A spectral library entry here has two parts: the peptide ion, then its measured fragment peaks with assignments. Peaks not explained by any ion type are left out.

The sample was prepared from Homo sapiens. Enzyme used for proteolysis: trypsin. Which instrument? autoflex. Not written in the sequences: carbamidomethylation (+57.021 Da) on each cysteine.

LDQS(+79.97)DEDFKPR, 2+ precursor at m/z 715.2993
272.171	17	y2
400.261	4	y3
426.200	3	b4-H3PO4
488.231	8	y8-H3PO4^2+
541.229	3	b5-H3PO4
547.334	17	y4
552.259	14	y9-H3PO4^2+
592.240	3	y9-H2O^2+
592.739	10	y9-NH3^2+
601.244	8	y9^2+
609.770	18	y10-H3PO4^2+
639.203	3	b5
658.753	5	y10^2+
659.259	8	y10^2+ 13C
662.358	13	y5
666.313	100	precursor-H3PO4^2+
706.290	7	precursor-H2O^2+
706.792	10	precursor-NH3^2+
785.297	6	b7-H3PO4
791.401	9	y6
883.274	7	b7
906.426	13	y7
975.446	14	y8-H3PO4
1073.425	5	y8
1103.508	5	y9-H3PO4
Probability correct: 0.99